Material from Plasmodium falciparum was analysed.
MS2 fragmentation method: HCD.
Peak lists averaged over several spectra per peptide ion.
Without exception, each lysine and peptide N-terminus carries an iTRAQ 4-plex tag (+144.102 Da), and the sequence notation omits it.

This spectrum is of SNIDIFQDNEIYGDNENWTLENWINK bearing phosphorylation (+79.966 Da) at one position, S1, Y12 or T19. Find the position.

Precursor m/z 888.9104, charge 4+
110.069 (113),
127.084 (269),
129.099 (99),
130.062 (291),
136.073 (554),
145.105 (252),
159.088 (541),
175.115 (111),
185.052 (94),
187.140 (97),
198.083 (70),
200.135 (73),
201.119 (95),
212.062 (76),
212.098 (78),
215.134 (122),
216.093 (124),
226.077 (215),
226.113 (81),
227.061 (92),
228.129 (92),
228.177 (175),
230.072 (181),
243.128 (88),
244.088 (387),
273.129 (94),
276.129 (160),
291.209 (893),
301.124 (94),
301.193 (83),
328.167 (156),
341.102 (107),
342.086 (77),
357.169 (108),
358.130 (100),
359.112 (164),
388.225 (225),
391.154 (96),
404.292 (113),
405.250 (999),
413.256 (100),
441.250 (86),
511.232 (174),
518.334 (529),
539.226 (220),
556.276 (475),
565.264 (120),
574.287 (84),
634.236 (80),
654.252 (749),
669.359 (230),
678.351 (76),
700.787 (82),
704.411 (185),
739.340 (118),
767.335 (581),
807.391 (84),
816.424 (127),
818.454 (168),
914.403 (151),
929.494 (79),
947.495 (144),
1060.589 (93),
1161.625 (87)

The site that agrees with b3 at 539.226, b4 at 654.252 and b5 at 767.335 is S1 and not Y12. S1 fits b3 at 539.226, b4 at 654.252 and b5 at 767.335; the alternative, T19, fails to. Modification site S1, peptide S[Phospho]NIDIFQDNEIYGDNENWTLENWINK.

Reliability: 0.99
Explained peaks: 136.073 (Y immonium) | 145.105 (tag ion) | 159.088 (W immonium) | 187.140 (int. TL-CO) | 200.135 (int. NI-CO) | 215.134 (int. TL) | 216.093 (int. QD-CO) | 228.129 (int. NI) | 230.072 (int. DN) | 243.128 (int. EI) | 244.088 (int. QD) | 273.129 (int. NW-CO) | 276.129 (int. FQ) | 291.209 (y1) | 301.124 (int. NW) | 328.167 (b2-H3PO4) | 341.102 (int. DNE-H2O) | 357.169 (int. NEI) | 358.130 (int. QDN) | 359.112 (int. DNE) | 388.225 (y2-NH3) | 391.154 (int. FQD) | 405.250 (y2) | 441.250 (b3-H3PO4) | 511.232 (a3) | 518.334 (y3) | 539.226 (b3) | 556.276 (b4-H3PO4) | 654.252 (b4) | 669.359 (b5-H3PO4) | 704.411 (y4) | 739.340 (a5) | 767.335 (b5) | 816.424 (b6-H3PO4) | 818.454 (y5) | 914.403 (b6) | 929.494 (y6-H2O) | 947.495 (y6) | 1060.589 (y7) | 1161.625 (y8)